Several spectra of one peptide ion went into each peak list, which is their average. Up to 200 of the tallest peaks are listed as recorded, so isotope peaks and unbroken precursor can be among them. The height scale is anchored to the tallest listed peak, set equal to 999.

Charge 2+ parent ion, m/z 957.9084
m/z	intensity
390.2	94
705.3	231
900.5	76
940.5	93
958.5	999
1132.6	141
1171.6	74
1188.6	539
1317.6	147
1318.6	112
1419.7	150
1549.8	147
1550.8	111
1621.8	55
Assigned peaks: 390.2 y3; 705.3 y6; 1188.6 y11; 1317.6 y12; 1549.8 y14; 1171.6 y11-NH3; 1621.8 b15-H2O; 1318.6 y12 iso1; 1550.8 y14 iso1
Best match: M[+15.9949]FAMTEGPVETGEENEK
Estimated confidence: 0.65
Next best: MFAM[+15.9949]TEGPVETGEENEK (confidence 0.25)

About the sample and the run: Organism: Zea mays. Ion dissociation was performed by HCD. MS2 resolution: low (0.5 m/z tolerance).